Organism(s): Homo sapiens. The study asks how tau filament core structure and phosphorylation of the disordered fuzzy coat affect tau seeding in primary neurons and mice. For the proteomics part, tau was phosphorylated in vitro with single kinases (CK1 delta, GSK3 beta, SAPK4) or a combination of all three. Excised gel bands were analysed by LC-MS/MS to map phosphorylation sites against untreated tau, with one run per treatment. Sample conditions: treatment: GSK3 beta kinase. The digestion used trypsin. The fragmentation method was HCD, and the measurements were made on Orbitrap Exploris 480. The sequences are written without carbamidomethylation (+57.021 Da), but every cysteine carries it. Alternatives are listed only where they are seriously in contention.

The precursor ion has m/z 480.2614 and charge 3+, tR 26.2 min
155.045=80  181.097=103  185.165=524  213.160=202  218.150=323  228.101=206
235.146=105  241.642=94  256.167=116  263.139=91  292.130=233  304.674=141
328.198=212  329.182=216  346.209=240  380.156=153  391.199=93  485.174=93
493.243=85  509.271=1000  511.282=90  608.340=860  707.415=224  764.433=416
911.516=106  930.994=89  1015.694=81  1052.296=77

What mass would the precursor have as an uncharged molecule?
Neutral mass: 1437.762 Da; formula: (m/z − 1.00728) × 3.

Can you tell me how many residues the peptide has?
It contains 14 residues.

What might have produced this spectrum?
VIGNGSFGVVYQAK
Certainty: near certain

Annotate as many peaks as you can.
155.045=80[unassigned]  181.097=103[unassigned]  185.165=524[a2]  213.160=202[b2]  218.150=323[y2]  228.101=206[unassigned]
235.146=105[int. VY-CO]  241.642=94[unassigned]  256.167=116[int. GVV]  263.139=91[int. VY]  292.130=233[int. YQ]  304.674=141[y5 2+]
328.198=212[y3-H2O]  329.182=216[y3-NH3]  346.209=240[y3]  380.156=153[unassigned]  391.199=93[int. VYQ]  485.174=93[unassigned]
493.243=85[unassigned]  509.271=1000[y4]  511.282=90[unassigned]  608.340=860[y5]  707.415=224[y6]  764.433=416[y7]
911.516=106[unassigned]  930.994=89[unassigned]  1015.694=81[unassigned]  1052.296=77[unassigned]